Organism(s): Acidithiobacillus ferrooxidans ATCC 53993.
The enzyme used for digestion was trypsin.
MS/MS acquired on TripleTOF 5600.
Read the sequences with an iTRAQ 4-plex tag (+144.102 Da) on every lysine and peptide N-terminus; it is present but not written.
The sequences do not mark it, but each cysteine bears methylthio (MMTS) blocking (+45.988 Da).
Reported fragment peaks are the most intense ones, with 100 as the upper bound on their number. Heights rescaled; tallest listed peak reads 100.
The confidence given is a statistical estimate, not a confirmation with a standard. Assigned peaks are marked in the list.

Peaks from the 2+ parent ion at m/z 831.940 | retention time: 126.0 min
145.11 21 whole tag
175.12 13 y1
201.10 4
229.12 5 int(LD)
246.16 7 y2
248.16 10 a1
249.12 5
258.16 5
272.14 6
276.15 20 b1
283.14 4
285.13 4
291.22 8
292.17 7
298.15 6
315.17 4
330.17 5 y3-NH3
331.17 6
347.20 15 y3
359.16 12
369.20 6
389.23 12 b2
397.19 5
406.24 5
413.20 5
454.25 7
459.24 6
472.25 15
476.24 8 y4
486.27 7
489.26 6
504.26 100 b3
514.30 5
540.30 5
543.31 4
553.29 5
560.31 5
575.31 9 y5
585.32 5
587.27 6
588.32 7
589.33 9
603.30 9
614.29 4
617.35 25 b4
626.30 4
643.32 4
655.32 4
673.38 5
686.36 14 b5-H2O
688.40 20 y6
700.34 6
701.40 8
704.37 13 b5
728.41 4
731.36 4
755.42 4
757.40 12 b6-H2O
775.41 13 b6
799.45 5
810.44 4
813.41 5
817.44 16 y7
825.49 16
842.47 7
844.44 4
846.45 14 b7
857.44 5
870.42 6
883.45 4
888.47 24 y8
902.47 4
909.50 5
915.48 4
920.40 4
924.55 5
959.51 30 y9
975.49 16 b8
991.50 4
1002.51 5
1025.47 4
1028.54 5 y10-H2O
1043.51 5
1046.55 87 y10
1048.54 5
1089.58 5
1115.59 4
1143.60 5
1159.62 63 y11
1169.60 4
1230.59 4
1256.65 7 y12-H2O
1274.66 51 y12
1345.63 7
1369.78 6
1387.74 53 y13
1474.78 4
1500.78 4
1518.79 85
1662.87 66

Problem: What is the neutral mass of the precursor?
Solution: Multiplying (m/z − 1.00728) by 2 gives a neutral mass of 1661.865 Da.

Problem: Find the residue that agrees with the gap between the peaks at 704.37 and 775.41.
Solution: Peak-to-peak difference 71.04; matches alanine (A), residue mass 71.04.

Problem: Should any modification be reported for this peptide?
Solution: None.

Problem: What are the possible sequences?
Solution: MLDISAAEIVETAR
P(correct): 99%

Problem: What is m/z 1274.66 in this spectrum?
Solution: The ion y12 gives the peak at m/z 1274.66; it corresponds to the last 12 residues (DISAAEIVETAR), charge 1+.

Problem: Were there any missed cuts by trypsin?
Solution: Zero missed sites.

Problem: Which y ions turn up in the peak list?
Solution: y1, y2, y3, y4, y5, y6, y7, y8, y9, y10, y11, y12 and y13.

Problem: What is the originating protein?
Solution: Small ribosomal subunit protein uS10 (rpsJ, B5ELX8), residues 17 to 30.